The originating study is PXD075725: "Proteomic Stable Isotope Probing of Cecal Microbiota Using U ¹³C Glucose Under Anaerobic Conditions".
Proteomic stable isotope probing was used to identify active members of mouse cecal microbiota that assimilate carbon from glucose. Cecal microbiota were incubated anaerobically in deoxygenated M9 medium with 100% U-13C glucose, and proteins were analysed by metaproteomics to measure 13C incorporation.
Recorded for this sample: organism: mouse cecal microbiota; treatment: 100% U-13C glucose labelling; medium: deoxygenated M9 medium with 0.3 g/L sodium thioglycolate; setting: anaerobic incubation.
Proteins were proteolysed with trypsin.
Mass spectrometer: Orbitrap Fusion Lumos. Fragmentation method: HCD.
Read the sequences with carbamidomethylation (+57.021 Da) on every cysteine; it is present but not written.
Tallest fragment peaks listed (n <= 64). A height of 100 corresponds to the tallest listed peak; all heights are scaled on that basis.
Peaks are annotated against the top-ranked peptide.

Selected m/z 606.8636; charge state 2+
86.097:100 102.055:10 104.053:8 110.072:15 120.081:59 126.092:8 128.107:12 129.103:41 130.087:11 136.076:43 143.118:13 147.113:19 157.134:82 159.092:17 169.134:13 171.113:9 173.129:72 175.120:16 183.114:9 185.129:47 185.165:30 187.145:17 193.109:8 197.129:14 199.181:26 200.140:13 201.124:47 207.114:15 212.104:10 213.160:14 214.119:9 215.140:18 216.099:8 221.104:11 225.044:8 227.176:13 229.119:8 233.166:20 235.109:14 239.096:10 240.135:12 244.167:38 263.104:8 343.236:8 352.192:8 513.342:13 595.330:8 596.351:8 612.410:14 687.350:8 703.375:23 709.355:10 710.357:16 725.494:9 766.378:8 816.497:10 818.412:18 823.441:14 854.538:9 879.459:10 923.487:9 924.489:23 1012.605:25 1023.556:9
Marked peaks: 147.113 y1 +K | 244.167 y2 +P | 343.236 y3 +V | 513.342 y5 +GL | 612.410 y6 +V | 725.494 y7 +I | 854.538 y8 +E | 1012.605 y10 +GT | 201.124 b2 +VT | 129.103 y1-H2O | 130.087 y1-NH3 | 183.114 b2-H2O | 240.135 b3-H2O | 173.129 a2 | 86.097 immonium L/I | 102.055 immonium E
Peptide call: VTGTEIVGLVPK
P(correct): 99%
Mods: none
Order taken from the database: V1-T2, G3-T4, G8-L9